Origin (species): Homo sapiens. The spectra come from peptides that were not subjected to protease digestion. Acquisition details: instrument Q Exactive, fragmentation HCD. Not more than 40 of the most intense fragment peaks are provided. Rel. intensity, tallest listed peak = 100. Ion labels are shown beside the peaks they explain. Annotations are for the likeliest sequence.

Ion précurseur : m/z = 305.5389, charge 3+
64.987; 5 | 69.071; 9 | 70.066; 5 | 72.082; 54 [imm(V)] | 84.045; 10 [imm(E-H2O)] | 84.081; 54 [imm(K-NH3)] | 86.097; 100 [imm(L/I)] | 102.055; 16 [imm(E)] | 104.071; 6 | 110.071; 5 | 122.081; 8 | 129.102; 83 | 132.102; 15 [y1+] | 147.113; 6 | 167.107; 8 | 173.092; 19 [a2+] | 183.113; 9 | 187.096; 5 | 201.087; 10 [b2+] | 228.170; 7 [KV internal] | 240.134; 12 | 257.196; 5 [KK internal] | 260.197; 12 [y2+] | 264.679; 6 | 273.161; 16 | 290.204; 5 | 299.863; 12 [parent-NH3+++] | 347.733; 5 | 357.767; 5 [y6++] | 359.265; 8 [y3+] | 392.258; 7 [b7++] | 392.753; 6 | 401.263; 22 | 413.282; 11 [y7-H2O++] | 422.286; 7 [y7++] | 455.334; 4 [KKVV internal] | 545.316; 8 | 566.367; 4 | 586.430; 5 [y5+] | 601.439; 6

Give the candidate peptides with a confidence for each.
AEKKVVKI, probability 90%

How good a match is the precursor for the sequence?
The calculated m/z equals 305.5393; accordingly, the error equals -1.3 ppm.

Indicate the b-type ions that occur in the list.
b2 and b7.